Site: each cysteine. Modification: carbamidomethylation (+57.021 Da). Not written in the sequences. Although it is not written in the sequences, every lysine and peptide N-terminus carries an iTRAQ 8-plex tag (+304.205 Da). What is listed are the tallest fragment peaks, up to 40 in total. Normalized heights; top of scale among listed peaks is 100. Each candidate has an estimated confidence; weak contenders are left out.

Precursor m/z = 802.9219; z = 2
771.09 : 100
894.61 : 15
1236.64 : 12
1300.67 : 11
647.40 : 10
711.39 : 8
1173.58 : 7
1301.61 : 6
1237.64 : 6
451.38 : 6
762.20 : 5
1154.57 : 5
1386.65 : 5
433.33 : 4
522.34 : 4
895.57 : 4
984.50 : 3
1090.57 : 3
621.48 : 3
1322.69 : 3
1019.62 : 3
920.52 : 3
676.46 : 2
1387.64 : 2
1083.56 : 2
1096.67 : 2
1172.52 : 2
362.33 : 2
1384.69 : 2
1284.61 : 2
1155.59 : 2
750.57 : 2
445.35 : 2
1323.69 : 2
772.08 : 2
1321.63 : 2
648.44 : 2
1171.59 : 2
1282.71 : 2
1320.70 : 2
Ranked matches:
* GM(+15.99)SDGSEVAK | firm, 99%
Mods: oxidation on M2
Calculated monoisotopic mass: 1603.8337 Da
Explained intensity: 23%
Bonds covered: 6 of 9
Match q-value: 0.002
Neutral mass: 1603.829 Da
Termini: one end was not made by the enzyme
Fragment ions:
m/z 362.33: b1
m/z 433.33: y1-H2O
m/z 451.38: y1
m/z 522.34: y2
m/z 621.48: y3
m/z 711.39: b4
m/z 894.61: y6
m/z 895.57: y6 isotope
m/z 984.50: b7
m/z 1083.56: b8
m/z 1096.67: y8
m/z 1154.57: b9
m/z 1155.59: b9 isotope

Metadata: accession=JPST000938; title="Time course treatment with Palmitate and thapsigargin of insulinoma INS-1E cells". Species sampled: Rattus rattus. Sample conditions: material: INS-1E insulinoma cells; strain: INS-1E. The digesting enzyme was trypsin. Instrument and fragmentation method: LTQ Orbitrap Velos, CID. Low-resolution MS/MS; allow 0.5 m/z on fragment masses.